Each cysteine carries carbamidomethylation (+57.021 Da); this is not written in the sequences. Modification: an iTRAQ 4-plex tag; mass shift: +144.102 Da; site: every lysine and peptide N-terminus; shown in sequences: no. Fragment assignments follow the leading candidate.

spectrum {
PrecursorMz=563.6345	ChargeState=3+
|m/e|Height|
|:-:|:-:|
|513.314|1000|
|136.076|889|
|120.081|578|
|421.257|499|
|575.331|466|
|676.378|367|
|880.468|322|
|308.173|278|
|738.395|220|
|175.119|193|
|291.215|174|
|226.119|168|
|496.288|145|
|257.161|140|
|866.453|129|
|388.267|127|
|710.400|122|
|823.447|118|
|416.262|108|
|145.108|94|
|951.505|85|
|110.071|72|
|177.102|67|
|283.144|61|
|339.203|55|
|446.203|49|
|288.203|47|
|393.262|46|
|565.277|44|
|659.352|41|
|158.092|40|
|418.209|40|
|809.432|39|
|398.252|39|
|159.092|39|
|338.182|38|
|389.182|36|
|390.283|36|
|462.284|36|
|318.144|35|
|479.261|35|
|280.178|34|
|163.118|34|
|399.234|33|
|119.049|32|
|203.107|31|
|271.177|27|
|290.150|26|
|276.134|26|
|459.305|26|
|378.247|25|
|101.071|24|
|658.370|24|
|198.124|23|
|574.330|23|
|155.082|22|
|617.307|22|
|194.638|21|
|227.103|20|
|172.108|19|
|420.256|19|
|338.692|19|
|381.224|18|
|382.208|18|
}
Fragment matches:
ion	m/z
y1 +R	175.12
y2 +L	288.20
y3 +Q	416.26
y4 +P	513.31
y4^2	257.16
y5 +Y	676.38
y5^2	338.69
y6 +F	823.45
y7 +G	880.47
y8 +A	951.51
b1 +Y	308.17
b2 +I	421.26
b4 +PG	575.33
b5 +Y	738.40
b6 +A	809.43
b7 +G	866.45
y1-NH3	158.09
y2-NH3	271.18
y3-H2O	398.25
y3-NH3	399.23
y4-NH3	496.29
y5-NH3	659.35
a1	280.18
a2	393.26
a5	710.40
int(PG)	155.08
int(PQ-CO)	198.12
int(PQ)	226.12
int(AGF)	276.13
int(PGY)	318.14
int(PQL)	339.20
int(YPQ)	389.18
int(PGYAG)	446.20
Q immonium	101.07
F immonium	120.08
Y immonium	136.08
tag ion	145.11
Top candidate: YIPGYAGFYPQLR
Confidence in the match: secure, 99%
Also possible: none found
Modified residues: only the fixed ones | Chemical formula: C80[13C]3H117N18[15N]O19 | Calculated monoisotopic mass: 1687.8844 Da | Share of listed intensity explained: 85% | Protein's organism: Mus musculus | Cleavage: one end was not made by the enzyme | Order not shown by the fragments: P3-G4

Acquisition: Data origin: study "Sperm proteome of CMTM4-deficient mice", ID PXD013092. This sample is of Mus musculus origin. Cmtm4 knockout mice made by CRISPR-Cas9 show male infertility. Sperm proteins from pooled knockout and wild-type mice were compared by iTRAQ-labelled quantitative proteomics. The sample: material: sperm; itraq mix: Cmtm4 knockout and wild type. Enzymatic digestion was performed using trypsin. MS used: Q Exactive.